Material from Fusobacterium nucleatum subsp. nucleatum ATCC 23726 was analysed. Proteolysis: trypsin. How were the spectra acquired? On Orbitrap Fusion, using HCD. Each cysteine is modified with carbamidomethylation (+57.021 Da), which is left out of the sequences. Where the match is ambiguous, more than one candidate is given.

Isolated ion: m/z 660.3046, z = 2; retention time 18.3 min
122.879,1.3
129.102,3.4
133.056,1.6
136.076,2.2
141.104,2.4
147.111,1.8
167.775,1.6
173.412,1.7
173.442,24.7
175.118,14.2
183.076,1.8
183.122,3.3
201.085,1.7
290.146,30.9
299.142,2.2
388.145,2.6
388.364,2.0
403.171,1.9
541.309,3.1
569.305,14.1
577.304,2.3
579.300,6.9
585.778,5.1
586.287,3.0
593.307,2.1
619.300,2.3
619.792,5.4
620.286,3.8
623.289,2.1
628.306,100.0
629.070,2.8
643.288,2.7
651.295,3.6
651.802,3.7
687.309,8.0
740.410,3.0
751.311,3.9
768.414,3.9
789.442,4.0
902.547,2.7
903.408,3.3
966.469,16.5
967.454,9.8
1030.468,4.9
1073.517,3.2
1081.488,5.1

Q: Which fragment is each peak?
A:
- y1, 175.118
- y2, 290.146
- y6, 751.311
- b1, 183.122
- b5, 569.305
- b7, 768.414
- b9, 1030.468
- y3-NH3, 388.145
- y6-CH4SO, 687.309
- b9-CH4SO, 966.469
- b10-CH4SO, 1081.488
- a5, 541.309
- a7, 740.410
- precursor-CH4SO^2+, 628.306
- precursor-H2O^2+, 651.295
- precursor-NH3^2+, 651.802

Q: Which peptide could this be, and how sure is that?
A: [Delta:H(2)C(2)]-RGLTDAQM[Oxidation]DDR - 0.85; alternatively none of these - 0.15

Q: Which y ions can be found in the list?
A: y1, y2 and y6.

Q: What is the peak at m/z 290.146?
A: The signal at m/z 290.146 is annotated y2: the last 2 residues (DR), charge 1+.

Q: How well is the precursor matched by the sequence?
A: The theoretical m/z is 660.3041, which gives an error of +0.8 ppm.